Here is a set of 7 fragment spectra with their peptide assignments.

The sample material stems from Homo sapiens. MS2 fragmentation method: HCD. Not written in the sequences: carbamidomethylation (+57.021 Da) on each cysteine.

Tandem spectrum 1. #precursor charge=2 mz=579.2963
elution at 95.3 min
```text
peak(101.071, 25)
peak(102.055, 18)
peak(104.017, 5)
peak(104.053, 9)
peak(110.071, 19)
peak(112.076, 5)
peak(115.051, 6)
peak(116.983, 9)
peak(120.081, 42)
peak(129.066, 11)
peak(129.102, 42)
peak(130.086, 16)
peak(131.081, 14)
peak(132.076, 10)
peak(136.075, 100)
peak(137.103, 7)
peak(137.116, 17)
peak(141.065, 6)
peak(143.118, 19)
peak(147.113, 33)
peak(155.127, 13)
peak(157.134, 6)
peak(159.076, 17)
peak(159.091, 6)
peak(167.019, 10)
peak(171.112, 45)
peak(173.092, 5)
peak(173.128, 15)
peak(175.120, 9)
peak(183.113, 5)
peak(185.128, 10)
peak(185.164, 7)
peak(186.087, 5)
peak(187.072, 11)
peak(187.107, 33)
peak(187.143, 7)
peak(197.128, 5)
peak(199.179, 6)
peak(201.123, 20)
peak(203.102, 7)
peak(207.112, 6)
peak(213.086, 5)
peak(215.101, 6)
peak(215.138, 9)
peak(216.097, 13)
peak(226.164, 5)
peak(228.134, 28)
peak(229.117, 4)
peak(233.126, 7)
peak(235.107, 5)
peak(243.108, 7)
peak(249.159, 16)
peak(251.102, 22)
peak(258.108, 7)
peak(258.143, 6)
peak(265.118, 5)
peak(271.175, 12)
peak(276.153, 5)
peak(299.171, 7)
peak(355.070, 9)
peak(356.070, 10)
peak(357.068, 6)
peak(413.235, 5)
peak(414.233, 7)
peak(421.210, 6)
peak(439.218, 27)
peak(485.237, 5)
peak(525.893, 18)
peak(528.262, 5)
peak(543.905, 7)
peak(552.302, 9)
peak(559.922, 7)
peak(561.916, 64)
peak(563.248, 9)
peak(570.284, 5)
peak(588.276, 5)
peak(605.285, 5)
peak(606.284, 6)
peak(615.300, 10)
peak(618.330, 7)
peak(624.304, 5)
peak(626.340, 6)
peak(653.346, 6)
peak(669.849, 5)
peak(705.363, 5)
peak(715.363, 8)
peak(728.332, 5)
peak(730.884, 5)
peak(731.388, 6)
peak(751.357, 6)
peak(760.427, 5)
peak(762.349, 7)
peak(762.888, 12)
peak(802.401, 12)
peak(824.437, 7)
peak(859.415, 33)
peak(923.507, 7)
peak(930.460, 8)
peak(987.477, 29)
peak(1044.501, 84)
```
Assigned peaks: immonium E at 102.06, y1-H2O at 129.10, y1-NH3 at 130.09, immonium Y at 136.08, a2 at 143.12, y1 at 147.11, b2 at 171.11, GGA internal at 186.09, AGS internal at 216.10, b3 at 228.13, GGAG internal at 243.11, y2-H2O at 258.14, a4 at 271.18, y2 at 276.15, b4 at 299.17, y3-H2O at 421.21, y3 at 439.22, y9-H2O(2+) at 485.24, y4 at 552.30, parent-H2O(2+) at 570.28, b7-H2O at 588.28, b7 at 606.28, y5 at 715.36, y6 at 802.40, y7 at 859.42, y8 at 930.46, y9 at 987.48, y10 at 1044.50
Likeliest peptide: IGGAGSYIYEK - very high
Protein match: Cysteine-rich protein 2 (CRIP2, P52943)
Order not fixed by the main ion series: none

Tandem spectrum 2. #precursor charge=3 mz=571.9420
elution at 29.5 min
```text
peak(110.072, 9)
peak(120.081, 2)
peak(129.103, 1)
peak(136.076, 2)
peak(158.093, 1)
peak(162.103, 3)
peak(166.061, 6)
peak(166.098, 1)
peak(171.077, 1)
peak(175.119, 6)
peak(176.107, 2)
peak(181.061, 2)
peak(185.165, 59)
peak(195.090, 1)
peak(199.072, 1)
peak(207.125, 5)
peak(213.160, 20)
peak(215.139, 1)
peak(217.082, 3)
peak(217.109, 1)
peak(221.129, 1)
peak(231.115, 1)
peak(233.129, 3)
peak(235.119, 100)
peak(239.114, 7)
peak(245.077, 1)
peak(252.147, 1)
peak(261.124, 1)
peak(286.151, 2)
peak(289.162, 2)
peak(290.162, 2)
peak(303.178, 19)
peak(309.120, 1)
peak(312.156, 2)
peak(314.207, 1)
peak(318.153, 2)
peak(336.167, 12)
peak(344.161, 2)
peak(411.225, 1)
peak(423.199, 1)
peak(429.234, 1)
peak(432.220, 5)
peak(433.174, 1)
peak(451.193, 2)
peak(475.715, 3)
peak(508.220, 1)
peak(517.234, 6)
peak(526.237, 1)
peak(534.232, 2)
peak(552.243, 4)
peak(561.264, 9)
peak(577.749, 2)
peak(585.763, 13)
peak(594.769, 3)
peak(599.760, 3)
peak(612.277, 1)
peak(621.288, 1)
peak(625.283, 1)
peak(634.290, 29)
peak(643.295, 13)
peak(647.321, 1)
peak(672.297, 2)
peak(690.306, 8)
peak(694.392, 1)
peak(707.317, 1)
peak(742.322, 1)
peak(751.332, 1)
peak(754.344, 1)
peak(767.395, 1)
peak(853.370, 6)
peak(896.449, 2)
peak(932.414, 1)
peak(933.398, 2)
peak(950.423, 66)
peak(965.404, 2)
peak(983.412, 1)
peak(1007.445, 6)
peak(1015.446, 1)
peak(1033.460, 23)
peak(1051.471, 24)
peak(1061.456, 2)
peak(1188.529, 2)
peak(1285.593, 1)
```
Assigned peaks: immonium H at 110.07, immonium Y at 136.08, y1-NH3 at 158.09, y1 at 175.12, a2 at 185.17, TD-H2O internal at 199.07, PH-CO internal at 207.13, b2 at 213.16, LT internal at 215.14, TD internal at 217.08, PY-CO internal at 233.13, PH internal at 235.12, HT internal at 239.11, PY internal at 261.12, y2-NH3 at 286.15, y2 at 303.18, b3 at 314.21, PHT internal at 336.17, b4-H2O at 411.23, b4 at 429.23, y3 at 432.22, TDPH internal at 451.19, y7(2+) at 475.72, y8-H2O(2+) at 517.23, y8(2+) at 526.24, y4 at 561.26, y9-H2O(2+) at 585.76, y9(2+) at 594.77, y10-H2O(2+) at 634.29, y10(2+) at 643.30, y5-H2O at 672.30, y5 at 690.31, y12-H2O(2+) at 742.32, y12(2+) at 751.33, y6 at 853.37, y7-H2O at 932.41, y7-NH3 at 933.40, y7 at 950.42, y8-H2O at 1033.46, y8 at 1051.47, y9 at 1188.53, y10 at 1285.59
Likeliest peptide: VLTDPHTPYEEEQR - very high
Protein match: Interleukin-17 receptor A (IL17RA, Q96F46)
Order not fixed by the main ion series: V1-L2

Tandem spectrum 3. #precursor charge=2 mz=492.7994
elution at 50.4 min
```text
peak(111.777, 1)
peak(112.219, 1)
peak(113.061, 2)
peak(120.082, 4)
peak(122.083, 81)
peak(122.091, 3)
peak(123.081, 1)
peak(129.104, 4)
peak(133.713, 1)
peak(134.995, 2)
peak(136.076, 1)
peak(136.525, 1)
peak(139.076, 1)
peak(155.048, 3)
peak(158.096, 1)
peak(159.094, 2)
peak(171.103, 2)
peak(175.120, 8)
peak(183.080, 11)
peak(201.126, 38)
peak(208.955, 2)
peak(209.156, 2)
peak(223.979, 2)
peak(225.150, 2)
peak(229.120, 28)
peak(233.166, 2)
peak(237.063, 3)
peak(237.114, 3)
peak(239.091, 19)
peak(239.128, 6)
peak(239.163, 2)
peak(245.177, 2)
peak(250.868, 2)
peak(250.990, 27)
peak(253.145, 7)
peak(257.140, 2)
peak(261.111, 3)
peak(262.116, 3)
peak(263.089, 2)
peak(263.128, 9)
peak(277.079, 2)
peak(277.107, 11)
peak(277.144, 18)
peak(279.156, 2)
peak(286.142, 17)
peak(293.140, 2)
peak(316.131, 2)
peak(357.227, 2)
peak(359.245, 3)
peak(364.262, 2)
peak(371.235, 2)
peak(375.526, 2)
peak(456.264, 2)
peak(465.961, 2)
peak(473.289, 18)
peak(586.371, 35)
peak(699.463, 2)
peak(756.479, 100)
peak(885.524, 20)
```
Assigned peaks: y1-NH3 at 158.10, y1 at 175.12, a2 at 201.13, b2 at 229.12, b3 at 286.14, y3 at 359.25, y4-NH3 at 456.26, y4 at 473.29, y5 at 586.37, y6 at 699.46, y7 at 756.48, y8 at 885.52
Likeliest peptide: VEGLLNALR - very high
Order not fixed by the main ion series: A7-L8

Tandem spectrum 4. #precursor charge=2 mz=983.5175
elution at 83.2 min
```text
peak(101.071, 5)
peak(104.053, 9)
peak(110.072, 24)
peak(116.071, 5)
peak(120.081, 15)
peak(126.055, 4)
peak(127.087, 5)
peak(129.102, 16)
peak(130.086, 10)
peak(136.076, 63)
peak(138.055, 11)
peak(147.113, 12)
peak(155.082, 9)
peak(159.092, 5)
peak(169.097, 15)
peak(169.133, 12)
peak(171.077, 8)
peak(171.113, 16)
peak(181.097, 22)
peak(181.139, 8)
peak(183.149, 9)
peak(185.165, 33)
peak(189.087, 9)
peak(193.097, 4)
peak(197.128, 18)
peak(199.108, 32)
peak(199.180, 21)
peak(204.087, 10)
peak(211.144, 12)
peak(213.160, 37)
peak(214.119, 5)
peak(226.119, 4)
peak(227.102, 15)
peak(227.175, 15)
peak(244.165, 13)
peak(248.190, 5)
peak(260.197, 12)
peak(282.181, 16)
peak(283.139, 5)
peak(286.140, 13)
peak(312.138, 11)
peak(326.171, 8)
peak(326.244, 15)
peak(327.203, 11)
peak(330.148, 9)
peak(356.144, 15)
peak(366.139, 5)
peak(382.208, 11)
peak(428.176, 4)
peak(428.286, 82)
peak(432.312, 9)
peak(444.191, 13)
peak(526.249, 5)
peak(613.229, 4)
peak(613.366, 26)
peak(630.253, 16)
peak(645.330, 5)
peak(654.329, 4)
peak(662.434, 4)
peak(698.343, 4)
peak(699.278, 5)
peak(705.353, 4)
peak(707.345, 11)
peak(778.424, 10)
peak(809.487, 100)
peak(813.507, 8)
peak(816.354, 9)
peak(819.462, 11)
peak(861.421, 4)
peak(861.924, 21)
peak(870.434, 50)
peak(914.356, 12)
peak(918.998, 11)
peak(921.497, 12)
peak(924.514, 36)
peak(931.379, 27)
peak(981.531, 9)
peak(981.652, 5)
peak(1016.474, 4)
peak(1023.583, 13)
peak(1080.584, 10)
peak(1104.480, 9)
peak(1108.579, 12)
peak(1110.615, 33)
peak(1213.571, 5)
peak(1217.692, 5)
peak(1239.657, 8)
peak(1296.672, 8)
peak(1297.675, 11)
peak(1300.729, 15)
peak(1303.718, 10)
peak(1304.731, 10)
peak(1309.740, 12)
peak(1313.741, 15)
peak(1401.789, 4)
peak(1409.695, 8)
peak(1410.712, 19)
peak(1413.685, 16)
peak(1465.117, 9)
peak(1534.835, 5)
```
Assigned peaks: immonium Q at 101.07, immonium M at 104.05, y1-H2O at 129.10, y1-NH3 at 130.09, y1 at 147.11, a2 at 199.18, b2 at 227.18, y2 at 260.20, PAL internal at 282.18, GQP internal at 283.14, PTM-H2O internal at 312.14, PTM internal at 330.15, PVGQ internal at 382.21, y4 at 428.29, PTMN internal at 444.19, y6 at 613.37, PTMNGE internal at 630.25, y8 at 809.49, y17-H2O(2+) at 861.42, y17-NH3(2+) at 861.92, y17(2+) at 870.43, y9 at 924.51, y10 at 1023.58, y11 at 1110.62, y12 at 1239.66, y13 at 1296.67, y13 M+1 at 1297.68
Likeliest peptide: ILPTMNGESVDPVGQPALK - very high
Protein match: Activator of 90 kDa heat shock protein ATPase homolog 1 (AHSA1, O95433)
Order not fixed by the main ion series: P3-N6, P12-V13, G14-Q15, P16-A17

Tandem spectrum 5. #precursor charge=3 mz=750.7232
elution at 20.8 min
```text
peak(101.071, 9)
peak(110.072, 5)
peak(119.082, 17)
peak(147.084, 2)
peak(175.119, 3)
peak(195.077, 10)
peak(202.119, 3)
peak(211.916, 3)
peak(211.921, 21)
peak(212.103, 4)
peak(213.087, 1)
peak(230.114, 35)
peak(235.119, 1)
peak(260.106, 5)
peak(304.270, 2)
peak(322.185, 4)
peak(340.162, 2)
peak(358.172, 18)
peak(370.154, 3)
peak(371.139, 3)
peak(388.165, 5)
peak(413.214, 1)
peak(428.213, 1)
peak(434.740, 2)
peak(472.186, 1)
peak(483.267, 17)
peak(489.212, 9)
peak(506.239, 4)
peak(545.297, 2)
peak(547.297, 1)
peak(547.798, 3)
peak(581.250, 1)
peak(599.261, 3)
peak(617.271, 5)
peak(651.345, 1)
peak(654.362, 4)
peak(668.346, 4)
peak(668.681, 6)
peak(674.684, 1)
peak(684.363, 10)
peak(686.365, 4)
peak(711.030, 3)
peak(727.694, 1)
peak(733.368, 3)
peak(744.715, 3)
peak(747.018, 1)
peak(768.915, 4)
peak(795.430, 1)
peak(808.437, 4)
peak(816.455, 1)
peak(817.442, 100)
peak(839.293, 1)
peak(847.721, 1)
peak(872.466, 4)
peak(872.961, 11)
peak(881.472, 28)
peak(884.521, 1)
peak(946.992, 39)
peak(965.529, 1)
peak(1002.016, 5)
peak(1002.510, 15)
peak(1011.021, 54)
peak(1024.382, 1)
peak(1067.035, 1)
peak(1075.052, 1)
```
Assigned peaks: immonium Q at 101.07, y1 at 175.12, a2 at 202.12, b2-H2O at 212.10, b2-NH3 at 213.09, b2 at 230.11, QM internal at 260.11, y6(2+) at 322.19, b3-H2O at 340.16, b3 at 358.17, QQM internal at 388.17, PTQT internal at 428.21, y8(2+) at 434.74, b4-NH3 at 472.19, y9(2+) at 483.27, b4 at 489.21, y10(2+) at 547.30, b5-H2O at 599.26, b5 at 617.27, y12(2+) at 654.36, parent-H2O(3+) at 744.72, y14(2+) at 768.92, y15-H2O(2+) at 808.44, y15(2+) at 817.44, y16-H2O(2+) at 872.47, y16-NH3(2+) at 872.96, y16(2+) at 881.47, y17(2+) at 946.99, y9 at 965.53, y18-H2O(2+) at 1002.02, y18-NH3(2+) at 1002.51, y18(2+) at 1011.02, y19(2+) at 1075.05
Likeliest peptide: TQQMQPTQTIQPPQPTGGRR - very high
Protein match: Cyclic AMP-responsive element-binding protein 5 (CREB5, Q02930)
Order not fixed by the main ion series: T7-Q8, T9-I10, P13-Q14, P15-R19

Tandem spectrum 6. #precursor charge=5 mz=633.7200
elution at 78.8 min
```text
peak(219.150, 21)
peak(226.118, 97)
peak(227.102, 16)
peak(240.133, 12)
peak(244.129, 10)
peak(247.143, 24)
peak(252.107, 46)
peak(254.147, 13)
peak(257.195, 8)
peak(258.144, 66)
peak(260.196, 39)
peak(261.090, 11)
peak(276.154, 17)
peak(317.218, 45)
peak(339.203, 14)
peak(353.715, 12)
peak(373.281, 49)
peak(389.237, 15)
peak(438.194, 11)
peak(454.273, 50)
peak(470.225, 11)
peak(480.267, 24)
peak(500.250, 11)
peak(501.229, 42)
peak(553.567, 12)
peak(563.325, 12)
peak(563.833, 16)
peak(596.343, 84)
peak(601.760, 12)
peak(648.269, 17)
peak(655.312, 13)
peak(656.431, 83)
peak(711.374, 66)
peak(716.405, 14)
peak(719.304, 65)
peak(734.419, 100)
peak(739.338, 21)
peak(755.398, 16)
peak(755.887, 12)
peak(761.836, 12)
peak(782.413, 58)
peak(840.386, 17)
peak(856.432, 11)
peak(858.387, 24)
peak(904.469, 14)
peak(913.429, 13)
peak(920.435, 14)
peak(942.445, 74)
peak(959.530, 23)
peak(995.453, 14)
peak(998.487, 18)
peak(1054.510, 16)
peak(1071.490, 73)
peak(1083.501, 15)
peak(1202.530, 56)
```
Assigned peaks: TGV-H2O internal at 240.13, TGV internal at 258.14, y2 at 260.20, y3 at 317.22, PQL internal at 339.20, y4 at 454.27, y6 at 596.34, y7 at 711.37, y8 at 782.41, y9 at 942.45, y10 at 1071.49
Likeliest peptide: VCTTRKKTGVGYPQLSAVM[Oxidation]ECADAAHGLK - high
Protein match: GMP reductase 2 (GMPR2, Q9P2T1)
Order not fixed by the main ion series: V1-M19, L28-K29

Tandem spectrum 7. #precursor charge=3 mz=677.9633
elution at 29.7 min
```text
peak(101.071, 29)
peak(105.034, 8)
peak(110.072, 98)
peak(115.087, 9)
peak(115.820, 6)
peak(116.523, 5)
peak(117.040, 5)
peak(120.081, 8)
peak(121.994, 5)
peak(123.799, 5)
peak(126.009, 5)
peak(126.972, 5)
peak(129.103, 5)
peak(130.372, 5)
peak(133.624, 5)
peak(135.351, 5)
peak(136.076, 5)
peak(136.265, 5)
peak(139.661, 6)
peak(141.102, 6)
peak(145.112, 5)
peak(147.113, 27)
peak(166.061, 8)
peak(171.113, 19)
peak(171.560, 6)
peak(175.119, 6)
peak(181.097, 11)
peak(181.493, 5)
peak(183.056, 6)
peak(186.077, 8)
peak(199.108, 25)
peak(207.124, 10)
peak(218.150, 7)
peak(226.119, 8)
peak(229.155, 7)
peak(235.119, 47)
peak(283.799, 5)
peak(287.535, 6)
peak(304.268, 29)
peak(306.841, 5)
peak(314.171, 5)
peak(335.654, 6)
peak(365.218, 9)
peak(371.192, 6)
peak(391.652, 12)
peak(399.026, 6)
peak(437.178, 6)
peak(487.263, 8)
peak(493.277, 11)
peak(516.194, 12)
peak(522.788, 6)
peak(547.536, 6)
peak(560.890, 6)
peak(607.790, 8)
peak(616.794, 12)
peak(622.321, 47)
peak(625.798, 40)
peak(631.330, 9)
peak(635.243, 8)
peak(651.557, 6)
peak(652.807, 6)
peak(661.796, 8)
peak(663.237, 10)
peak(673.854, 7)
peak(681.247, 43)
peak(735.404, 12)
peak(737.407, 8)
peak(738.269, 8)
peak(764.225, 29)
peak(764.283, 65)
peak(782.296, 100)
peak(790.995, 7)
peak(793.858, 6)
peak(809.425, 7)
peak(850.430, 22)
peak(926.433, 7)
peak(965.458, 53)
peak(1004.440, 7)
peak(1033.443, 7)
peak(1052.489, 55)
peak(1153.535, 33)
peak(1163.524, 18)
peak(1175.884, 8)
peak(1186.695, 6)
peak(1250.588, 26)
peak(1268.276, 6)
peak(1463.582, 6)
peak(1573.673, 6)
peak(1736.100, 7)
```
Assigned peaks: immonium Q at 101.07, immonium H at 110.07, immonium F at 120.08, y1-H2O at 129.10, y1 at 147.11, TP-CO internal at 171.11, TP-H2O internal at 181.10, TP internal at 199.11, a2 at 207.12, y2 at 218.15, b2 at 235.12, y3 at 365.22, LEQ internal at 371.19, b7(2+) at 391.65, b4 at 437.18, y4 at 493.28, PTSDD internal at 516.19, y11-H2O(2+) at 616.79, y5 at 622.32, y11(2+) at 625.80, b6-H2O at 663.24, b6 at 681.25, y6 at 735.40, b7-H2O at 764.28, b7 at 782.30, y7 at 850.43, y8 at 965.46, y9 at 1052.49, y10 at 1153.54, y11 at 1250.59
Likeliest peptide: PHSDEDTPTSDDLEQFAK - very high
Order not fixed by the main ion series: P1-H2, S3-D4, E5-D6